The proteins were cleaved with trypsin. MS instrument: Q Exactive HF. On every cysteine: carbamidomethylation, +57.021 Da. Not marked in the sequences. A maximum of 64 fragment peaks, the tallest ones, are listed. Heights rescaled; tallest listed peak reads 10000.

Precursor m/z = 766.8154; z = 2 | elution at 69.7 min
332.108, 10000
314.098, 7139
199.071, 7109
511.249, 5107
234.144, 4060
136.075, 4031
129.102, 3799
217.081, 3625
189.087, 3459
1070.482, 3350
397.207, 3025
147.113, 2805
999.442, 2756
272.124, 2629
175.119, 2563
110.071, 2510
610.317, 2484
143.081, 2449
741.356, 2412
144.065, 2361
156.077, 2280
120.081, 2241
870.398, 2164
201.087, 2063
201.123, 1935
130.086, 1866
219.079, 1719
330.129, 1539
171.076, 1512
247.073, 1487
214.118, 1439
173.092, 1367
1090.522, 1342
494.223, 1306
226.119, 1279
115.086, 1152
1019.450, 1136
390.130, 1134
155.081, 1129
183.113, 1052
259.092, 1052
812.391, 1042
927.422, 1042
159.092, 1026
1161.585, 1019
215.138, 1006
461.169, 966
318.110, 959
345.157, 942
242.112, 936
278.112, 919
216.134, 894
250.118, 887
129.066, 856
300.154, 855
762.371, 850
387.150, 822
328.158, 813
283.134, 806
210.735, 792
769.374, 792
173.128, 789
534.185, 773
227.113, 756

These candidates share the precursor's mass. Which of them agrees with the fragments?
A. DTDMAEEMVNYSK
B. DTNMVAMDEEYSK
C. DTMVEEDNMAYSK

Answer: A
Counting the matched b and y ions gives 12 for A, 4 for B and 4 for C.

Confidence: 99%
Identified fragments: b3 (332.108) | b3-H2O (314.098) | b2-H2O (199.071) | y4 (511.249) | y2 (234.144) | imm Y (136.075) | y1-H2O (129.102) | b2 (217.081) | a2 (189.087) | y9 (1070.482) | y3 (397.207) | y1 (147.113) | y8 (999.442) | y5 (610.317) | y6 (741.356) | y7 (870.398) | int. AE (201.087) | y1-NH3 (130.086) | int. DM-CO (219.079) | int. AEE (330.129) | int. DM (247.073) | int. VN (214.118) | int. AE-CO (173.092) | y4-NH3 (494.223) | int. EEM (390.130) | int. EE (259.092) | int. MAEE (461.169) | int. DMA (318.110) | int. MVN (345.157) | int. NY (278.112) | y2-H2O (216.134) | int. NY-CO (250.118) | b5 (534.185)